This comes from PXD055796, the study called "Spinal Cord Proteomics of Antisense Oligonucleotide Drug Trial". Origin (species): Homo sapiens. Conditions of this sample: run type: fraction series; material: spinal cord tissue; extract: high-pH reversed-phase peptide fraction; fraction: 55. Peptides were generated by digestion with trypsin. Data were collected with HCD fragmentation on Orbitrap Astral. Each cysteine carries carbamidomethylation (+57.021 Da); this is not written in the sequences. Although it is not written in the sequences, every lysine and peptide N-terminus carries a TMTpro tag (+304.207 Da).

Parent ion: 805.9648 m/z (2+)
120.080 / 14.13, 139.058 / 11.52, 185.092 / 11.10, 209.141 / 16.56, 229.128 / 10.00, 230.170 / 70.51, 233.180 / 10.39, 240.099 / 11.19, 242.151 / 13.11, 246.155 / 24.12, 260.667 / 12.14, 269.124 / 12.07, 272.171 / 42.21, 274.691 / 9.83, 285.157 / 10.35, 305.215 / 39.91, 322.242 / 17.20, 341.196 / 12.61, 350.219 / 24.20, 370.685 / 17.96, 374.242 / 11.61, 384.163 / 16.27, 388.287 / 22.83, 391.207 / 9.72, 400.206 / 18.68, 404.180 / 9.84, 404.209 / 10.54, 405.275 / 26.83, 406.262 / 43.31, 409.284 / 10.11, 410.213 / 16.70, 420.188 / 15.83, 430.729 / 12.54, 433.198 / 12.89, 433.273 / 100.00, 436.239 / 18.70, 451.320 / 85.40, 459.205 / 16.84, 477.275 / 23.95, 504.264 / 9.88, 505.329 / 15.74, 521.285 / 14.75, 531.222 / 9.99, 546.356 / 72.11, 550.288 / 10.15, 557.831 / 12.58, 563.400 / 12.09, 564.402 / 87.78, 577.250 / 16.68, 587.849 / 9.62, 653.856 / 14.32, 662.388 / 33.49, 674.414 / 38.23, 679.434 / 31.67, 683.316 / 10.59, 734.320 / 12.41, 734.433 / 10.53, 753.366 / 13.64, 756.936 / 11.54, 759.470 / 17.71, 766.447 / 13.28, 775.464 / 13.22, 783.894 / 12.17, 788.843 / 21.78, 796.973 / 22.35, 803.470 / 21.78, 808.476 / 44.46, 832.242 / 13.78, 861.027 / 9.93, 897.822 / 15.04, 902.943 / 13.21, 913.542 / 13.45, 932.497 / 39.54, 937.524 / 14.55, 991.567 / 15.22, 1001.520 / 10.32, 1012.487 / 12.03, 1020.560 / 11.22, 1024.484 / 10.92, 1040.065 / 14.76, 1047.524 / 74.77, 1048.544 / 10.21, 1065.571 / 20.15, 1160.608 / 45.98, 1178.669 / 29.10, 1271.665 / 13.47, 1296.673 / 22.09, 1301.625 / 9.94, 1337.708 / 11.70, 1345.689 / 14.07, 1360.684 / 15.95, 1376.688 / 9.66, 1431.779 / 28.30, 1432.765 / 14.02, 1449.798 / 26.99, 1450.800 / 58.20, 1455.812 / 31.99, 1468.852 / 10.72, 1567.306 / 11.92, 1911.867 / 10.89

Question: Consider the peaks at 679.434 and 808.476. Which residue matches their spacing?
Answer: A difference of 129.042 is observed; it matches glutamate (E), residue mass 129.043.

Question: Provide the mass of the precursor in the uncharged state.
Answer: Using (m/z − 1.00728) × 2, the mass is 1609.915 Da.

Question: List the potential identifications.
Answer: QLQEEDLK
Conf.: high, 99%

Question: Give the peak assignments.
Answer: 451.320 (y1 +K); 564.402 (y2 +L); 679.434 (y3 +D); 808.476 (y4 +E); 937.524 (y5 +E); 1065.571 (y6 +Q); 1178.669 (y7 +L); 433.273 (b1 +Q); 546.356 (b2 +L); 674.414 (b3 +Q); 932.497 (b5 +EE); 1047.524 (b6 +D); 1160.608 (b7 +L); 1048.544 (y6-17); 405.275 (a1); 305.215 (cleaved tag)